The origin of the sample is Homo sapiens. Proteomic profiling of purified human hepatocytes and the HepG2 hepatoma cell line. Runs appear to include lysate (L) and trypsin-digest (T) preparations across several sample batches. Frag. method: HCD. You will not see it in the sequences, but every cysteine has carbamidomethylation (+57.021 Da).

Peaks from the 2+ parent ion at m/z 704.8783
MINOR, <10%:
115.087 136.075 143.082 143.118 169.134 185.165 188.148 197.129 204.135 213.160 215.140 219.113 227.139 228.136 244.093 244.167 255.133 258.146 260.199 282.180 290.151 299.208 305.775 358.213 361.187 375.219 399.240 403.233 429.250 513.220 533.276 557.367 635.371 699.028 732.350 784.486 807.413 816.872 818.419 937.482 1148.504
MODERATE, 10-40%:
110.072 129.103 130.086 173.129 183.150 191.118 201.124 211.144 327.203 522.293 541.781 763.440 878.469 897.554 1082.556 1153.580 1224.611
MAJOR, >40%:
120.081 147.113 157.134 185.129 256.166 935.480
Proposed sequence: ALAAFGN(deam)GALFVEK
Confidence: firm, 99%
Molecular formula: C66H101N15O19; Monoisotopic mass: 1407.7398 Da; Explained intensity: 71%; Species: Homo sapiens
Identified fragments: b3+ at 256.166, b2+ at 185.129, y9+ at 935.480, immonium F at 120.081, a2+ at 157.134, y1+ at 147.113, y10+ at 1082.556, y1-H2O+ at 129.103, b4+ at 327.203, y1-NH3+ at 130.086, y7+ at 763.440, y8+ at 878.469, y4+ at 522.293, y11+ at 1153.580, internal AF-CO at 191.118, y12+ at 1224.611, y10++ at 541.781, internal AA-CO at 115.087, y2-H2O+ at 258.146, internal AAF at 290.151, a4+ at 299.208, internal N(deam)GA at 244.093, y10-NH3++ at 533.276, internal LAAF at 403.233, y3+ at 375.219, internal AF at 219.113, y5+ at 635.371, internal AA at 143.082